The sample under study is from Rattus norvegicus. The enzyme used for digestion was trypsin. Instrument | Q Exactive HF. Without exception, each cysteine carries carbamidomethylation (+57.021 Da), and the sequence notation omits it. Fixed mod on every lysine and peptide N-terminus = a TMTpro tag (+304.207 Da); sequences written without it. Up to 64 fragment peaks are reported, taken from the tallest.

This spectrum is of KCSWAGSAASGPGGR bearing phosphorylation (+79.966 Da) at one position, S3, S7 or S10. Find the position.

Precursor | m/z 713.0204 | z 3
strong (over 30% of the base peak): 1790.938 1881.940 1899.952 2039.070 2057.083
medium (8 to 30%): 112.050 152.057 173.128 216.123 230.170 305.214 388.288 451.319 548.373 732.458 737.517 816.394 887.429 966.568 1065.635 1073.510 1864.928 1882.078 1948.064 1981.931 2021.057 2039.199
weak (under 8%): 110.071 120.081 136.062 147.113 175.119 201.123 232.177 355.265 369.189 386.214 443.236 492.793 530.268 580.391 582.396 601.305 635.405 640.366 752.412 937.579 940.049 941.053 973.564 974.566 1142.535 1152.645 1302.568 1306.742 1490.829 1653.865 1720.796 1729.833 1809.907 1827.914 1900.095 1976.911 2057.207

The ions y10 at 816.394, y11 at 887.429 and y12 at 1073.510 fit S3 and not S7. What is seen for y10 at 816.394, y11 at 887.429 and y12 at 1073.510 fits S3 and does not fit S10. The residue carrying it is S3: KCS[Phospho]WAGSAASGPGGR.

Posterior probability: 99%
Identified fragments: {"y10": 816.394, "y11": 887.429, "y12": 1073.510, "b3-H3PO4": 966.568, "b1": 737.517, "intact tag": 305.214, "y14-H3PO4": 1302.568, "b4-H3PO4": 1152.645, "y13-H3PO4": 1142.535, "y1": 175.119, "y6": 530.268, "b11-H3PO4": 1653.865, "y4-NH3": 369.189, "y7": 601.305, "y5": 443.236, "y4": 386.214}